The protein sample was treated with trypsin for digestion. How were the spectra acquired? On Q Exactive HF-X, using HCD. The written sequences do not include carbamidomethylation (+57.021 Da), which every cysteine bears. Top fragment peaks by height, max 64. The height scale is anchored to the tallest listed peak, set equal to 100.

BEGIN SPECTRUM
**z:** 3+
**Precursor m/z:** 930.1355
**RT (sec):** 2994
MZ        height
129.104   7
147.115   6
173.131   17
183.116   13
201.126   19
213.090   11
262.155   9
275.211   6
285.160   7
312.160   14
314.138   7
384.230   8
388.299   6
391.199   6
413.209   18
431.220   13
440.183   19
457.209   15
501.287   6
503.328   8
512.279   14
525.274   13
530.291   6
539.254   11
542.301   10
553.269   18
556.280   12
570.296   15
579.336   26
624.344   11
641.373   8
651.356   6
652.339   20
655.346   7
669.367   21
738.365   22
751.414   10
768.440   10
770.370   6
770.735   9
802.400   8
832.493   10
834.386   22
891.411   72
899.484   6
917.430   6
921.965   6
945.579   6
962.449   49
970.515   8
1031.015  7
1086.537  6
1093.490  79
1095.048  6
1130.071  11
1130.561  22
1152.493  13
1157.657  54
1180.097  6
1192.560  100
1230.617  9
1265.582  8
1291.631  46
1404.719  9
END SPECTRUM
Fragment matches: y1-H2O 129.104, y1 147.115, a2 173.131, b2-H2O 183.116, b2 201.126, y2 275.211, b3-H2O 312.160, y3 388.299, b4-H2O 413.209, b4 431.220, y4 503.328, b5-H2O 512.279, b5 530.291, y10++ 579.336, y7 832.493, y8 945.579, y20++ 1130.071, y10 1157.657
Candidate peptides:
1) VTETVAQNDVEDGCIPDITEVDIKK, 90%
Chemical formula: C117H194N30O46S
Error: +13.0 ppm
Matched intensity: 24%
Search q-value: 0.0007
From protein: Ethanolamine ammonia-lyase small subunit (eutC, A0AAW9JZT4)
Taxon: Carnobacterium maltaromaticum
Precursor neutral mass: 2787.385 Da
Probably mixed in: IGDGNLVVMAGPCSVESR/2 at m/z 930.96, with y2 262.155, y3 391.199, b5 457.209, b6 570.296, b7 669.367, b8 768.440, y7 834.386, y8 891.411, b9 899.484, y9 962.449, b10 970.515, y10 1093.490, y11 1192.560, y12 1291.631, y13 1404.719